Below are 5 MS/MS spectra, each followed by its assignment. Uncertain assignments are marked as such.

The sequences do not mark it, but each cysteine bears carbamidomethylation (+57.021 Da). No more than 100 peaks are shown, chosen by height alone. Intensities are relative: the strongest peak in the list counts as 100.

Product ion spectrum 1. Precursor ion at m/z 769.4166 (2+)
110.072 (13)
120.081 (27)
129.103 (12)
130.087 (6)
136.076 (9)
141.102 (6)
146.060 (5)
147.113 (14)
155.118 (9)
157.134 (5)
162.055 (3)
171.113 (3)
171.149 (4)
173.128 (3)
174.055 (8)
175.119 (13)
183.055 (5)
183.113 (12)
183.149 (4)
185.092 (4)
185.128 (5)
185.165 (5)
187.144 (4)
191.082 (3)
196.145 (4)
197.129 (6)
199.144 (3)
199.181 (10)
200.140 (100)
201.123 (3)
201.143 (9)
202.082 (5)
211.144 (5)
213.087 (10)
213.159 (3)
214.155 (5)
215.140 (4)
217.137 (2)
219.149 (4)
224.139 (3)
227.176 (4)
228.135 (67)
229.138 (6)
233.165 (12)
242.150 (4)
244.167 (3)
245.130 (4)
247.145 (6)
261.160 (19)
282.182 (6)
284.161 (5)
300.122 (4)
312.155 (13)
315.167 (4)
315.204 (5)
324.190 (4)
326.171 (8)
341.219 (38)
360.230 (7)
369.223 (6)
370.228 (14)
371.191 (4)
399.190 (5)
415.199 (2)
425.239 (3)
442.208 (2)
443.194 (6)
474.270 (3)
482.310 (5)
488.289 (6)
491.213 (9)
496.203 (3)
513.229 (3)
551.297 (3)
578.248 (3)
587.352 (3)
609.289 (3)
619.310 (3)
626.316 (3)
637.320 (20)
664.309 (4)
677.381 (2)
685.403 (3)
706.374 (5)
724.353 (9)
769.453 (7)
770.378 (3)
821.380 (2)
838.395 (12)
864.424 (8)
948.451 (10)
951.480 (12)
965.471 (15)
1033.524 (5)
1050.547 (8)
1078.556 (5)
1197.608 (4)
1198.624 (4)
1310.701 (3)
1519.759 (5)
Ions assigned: no ion series assigned
Interpretation: no reliable match

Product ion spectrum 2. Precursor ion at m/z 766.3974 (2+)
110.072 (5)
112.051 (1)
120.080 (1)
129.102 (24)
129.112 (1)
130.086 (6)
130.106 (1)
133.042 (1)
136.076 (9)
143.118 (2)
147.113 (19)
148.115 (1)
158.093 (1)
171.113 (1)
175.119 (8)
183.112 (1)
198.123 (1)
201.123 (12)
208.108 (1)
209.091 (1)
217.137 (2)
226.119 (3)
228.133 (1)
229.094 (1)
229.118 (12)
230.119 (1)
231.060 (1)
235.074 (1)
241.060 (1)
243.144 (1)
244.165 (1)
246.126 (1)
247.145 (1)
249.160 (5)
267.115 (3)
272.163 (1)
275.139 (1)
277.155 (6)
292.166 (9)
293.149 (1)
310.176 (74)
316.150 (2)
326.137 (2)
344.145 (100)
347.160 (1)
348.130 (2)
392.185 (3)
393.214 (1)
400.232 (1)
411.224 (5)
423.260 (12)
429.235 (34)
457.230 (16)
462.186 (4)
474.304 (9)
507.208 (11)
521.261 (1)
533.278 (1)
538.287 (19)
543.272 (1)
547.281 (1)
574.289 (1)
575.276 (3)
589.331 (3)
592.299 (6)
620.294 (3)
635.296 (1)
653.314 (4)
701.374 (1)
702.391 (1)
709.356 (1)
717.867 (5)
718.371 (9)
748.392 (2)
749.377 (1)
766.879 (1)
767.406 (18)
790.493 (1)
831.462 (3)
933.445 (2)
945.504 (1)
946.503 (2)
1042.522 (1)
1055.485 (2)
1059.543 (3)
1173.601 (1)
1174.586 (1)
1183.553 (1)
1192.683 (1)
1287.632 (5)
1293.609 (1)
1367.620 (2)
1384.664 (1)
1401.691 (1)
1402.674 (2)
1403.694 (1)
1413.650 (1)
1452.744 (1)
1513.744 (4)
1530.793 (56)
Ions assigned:
m/z 158.093: y1-NH3
m/z 175.119: y1
m/z 226.119: b2-NH3
m/z 243.144: b2
m/z 474.304: y4
m/z 589.331: y5
m/z 718.371: y6
m/z 831.462: y7
m/z 945.504: y8
m/z 946.503: y8 isotope
m/z 1042.522: y9-NH3
m/z 1059.543: y9
m/z 1287.632: y11
Interpretation: KNNNNNIEDSLVR isolated at M+2 (0.90)
Formula: C61H104N22O24; Backbone bonds with an ion: 8 of 12

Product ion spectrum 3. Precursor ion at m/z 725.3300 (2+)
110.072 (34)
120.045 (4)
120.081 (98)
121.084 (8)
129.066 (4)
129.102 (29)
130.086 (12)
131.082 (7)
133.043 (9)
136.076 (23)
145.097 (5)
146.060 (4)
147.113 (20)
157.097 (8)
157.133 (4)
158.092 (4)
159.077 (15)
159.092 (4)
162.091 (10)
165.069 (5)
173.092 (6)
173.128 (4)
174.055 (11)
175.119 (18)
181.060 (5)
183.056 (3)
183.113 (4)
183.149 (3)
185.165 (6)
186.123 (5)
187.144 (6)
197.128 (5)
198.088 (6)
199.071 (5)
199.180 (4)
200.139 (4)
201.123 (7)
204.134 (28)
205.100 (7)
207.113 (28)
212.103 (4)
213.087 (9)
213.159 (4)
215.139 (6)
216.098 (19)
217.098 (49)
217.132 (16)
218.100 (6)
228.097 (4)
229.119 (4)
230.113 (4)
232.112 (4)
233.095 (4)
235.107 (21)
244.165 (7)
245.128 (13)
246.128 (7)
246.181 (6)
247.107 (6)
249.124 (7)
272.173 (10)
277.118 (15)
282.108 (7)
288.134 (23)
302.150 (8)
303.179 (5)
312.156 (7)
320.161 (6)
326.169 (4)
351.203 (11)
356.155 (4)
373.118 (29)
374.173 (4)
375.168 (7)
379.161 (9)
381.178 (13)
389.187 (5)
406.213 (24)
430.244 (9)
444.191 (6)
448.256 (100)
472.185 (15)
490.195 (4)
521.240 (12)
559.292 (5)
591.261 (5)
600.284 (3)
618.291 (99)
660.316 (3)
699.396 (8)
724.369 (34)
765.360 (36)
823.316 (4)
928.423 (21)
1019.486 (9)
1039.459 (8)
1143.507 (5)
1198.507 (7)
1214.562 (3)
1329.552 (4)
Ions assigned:
m/z 120.081: immonium F
m/z 121.084: immonium F isotope
m/z 129.102: y1-H2O
m/z 130.086: y1-NH3
m/z 131.082: int(SA-CO)
m/z 133.043: immonium C(cam)
m/z 136.076: immonium Y
m/z 147.113: y1
m/z 159.077: int(SA)
m/z 198.088: int(SQ-H2O)
m/z 207.113: a2
m/z 213.087: int(PD)
m/z 216.098: int(SQ)
m/z 217.098: b2-H2O
m/z 217.132: int(FP-CO)
m/z 218.100: b2-H2O isotope
m/z 235.107: b2
m/z 245.128: int(FP)
m/z 246.181: y2
m/z 288.134: b3-H2O
m/z 373.118: int(PDC)
m/z 374.173: y6-H2O++
m/z 375.168: b4-H2O
m/z 379.161: int(SQY)
m/z 389.187: y3-NH3
m/z 406.213: y3
m/z 472.185: int(PDCV)
m/z 521.240: b5
m/z 600.284: y5-H2O
m/z 618.291: y5
m/z 765.360: y6
m/z 928.423: b8
m/z 1039.459: y8-NH3
m/z 1143.507: y9
m/z 1214.562: y10
Interpretation: FSASQYFPDCVK isolated at M+1 (0.99)
Formula: C66H93N15O20S; Backbone bonds with an ion: 9 of 11

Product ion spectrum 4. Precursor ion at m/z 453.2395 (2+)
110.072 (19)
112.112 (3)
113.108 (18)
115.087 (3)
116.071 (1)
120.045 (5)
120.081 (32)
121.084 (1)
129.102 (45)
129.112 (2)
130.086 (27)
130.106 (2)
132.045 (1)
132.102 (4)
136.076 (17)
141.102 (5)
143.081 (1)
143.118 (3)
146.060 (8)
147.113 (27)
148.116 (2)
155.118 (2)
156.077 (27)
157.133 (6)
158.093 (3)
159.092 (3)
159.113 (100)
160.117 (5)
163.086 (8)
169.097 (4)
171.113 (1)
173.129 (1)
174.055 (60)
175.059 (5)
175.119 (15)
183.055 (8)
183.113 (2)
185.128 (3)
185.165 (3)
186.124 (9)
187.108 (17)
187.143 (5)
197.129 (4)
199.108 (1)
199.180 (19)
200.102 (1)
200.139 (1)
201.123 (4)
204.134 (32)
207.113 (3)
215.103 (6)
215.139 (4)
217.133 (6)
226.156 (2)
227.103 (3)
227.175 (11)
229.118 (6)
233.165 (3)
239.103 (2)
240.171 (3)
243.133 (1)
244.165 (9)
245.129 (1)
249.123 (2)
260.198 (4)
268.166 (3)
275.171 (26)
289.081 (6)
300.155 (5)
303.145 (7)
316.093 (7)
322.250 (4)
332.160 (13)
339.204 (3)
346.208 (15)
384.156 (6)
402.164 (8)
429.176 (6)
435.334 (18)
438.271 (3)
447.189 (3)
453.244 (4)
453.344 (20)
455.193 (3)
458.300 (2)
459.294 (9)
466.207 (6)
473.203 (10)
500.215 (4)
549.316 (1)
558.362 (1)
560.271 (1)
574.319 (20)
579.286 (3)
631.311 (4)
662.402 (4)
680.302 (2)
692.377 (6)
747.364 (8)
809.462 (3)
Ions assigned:
m/z 129.102: y1-H2O
m/z 130.086: y1-NH3
m/z 130.106: y1-H2O isotope
m/z 147.113: y1
m/z 148.116: y1 isotope
m/z 159.092: immonium W
m/z 186.124: y2-H2O
m/z 187.108: y2-NH3
m/z 200.102: int(AAG)
m/z 204.134: y2
m/z 275.171: y3
m/z 300.155: int(DLA)
m/z 332.160: b2
m/z 346.208: y4
m/z 429.176: b3-H2O
m/z 447.189: b3
m/z 459.294: y5
m/z 560.271: b4
m/z 574.319: y6
m/z 631.311: b5
Interpretation: LW[Dioxidation]DLAAGK (0.90)
Formula: C41H64N10O13; Backbone bonds with an ion: 6 of 7

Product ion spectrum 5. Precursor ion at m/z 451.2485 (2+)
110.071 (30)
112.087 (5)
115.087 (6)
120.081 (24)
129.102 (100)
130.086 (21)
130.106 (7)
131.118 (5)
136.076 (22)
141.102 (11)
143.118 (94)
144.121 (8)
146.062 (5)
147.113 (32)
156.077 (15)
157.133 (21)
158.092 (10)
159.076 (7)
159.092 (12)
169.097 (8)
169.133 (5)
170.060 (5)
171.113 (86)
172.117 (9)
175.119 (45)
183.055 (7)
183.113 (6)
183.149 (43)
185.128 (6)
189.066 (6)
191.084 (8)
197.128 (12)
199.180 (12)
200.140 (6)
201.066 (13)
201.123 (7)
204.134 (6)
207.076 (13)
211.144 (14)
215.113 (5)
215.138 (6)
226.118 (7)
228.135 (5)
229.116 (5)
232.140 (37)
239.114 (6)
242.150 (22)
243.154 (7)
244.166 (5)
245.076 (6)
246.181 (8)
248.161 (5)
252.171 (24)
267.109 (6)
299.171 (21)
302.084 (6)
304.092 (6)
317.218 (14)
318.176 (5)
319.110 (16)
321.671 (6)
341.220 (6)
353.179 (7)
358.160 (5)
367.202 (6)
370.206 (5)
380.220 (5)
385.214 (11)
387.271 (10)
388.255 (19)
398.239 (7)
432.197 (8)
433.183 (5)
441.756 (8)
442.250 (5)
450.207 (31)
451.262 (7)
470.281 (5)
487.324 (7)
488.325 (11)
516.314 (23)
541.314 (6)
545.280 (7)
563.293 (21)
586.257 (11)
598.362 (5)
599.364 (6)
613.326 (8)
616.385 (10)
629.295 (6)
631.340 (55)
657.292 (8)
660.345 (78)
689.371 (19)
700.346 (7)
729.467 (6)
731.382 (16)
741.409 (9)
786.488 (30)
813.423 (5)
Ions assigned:
m/z 112.087: immonium R-NH3
m/z 143.118: a2
m/z 144.121: a2 isotope
m/z 158.092: y1-NH3
m/z 159.092: immonium W
m/z 171.113: b2
m/z 172.117: b2 isotope
m/z 175.119: y1
m/z 215.113: y2-NH3
m/z 232.140: y2
m/z 242.150: b3
m/z 243.154: b3 isotope
m/z 432.197: y3-H2O
m/z 433.183: y3-NH3
m/z 545.280: y4-H2O
m/z 563.293: y4
m/z 660.345: y5
m/z 731.382: y6
Interpretation: GLAPLW[Dioxidation]GR (0.75); GIAPLW[Dioxidation]GR (0.10)
The I/L forms fit the peaks equally well.

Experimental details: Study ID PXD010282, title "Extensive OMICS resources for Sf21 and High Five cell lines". The study's record names Spodoptera frugiperda and Trichoplusia ni. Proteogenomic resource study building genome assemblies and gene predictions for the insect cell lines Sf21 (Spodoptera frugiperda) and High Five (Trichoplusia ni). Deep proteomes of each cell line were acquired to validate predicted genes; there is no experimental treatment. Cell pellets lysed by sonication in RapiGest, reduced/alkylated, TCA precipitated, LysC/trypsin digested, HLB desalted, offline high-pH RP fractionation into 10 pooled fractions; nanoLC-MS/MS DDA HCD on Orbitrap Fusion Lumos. The protease used was trypsin. Peaks come from MaxQuant's processed lists, in which most multiply charged fragments are given as 1+.